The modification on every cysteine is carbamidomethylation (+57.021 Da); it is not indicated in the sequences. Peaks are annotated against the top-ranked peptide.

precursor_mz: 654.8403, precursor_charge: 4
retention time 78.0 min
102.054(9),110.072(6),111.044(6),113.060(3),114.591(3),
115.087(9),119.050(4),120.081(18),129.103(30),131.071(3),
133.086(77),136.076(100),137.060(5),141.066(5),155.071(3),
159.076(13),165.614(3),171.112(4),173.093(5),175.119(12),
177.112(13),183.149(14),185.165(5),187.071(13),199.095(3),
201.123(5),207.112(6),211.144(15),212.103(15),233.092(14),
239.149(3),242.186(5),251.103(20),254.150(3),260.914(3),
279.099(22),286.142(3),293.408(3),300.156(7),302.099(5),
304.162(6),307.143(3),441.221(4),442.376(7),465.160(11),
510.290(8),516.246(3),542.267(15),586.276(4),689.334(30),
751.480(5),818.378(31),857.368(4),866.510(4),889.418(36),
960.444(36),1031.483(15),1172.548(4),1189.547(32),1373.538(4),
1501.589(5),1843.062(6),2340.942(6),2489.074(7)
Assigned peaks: 175.119: y1 | 304.162: y2 | 441.221: y3 | 542.267: y4 | 689.334: y5 | 818.378: y6 | 889.418: y7 | 960.444: y8 | 1031.483: y9 | 516.246: y9^2 | 1189.547: y11 | 279.099: b2 | 465.160: b4 | 1172.548: y11-NH3 | 586.276: y11-H2O^2 | 251.103: a2 | 141.066: internal-GT-H2O | 159.076: internal-GT | 171.112: internal-LG | 173.093: internal-TA | 183.149: internal-PI-CO | 187.071: internal-DA | 211.144: internal-PI | 242.186: internal-LK | 300.156: internal-ADL | 302.099: internal-DAD | 510.290: internal-PILGE | 102.054: immonium E | 110.072: immonium H | 120.081: immonium F | 136.076: immonium Y
Ranked matches:
#1 YDADLKPILGEVIGTAAAEFTHER, very strong, 99%
Molecular formula: C117H182N30O38
Calculated mass: 2615.3231 Da
Share of listed intensity explained: 65%
Bond coverage: 12 of 23
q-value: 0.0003
Observed mass: 2615.332 Da
Order not shown by the fragments: Y1-D2, A3-D4, L5-I13, G14-T15

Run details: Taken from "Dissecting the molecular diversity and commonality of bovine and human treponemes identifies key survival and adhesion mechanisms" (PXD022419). The digestion used trypsin. These spectra were measured on Q Exactive.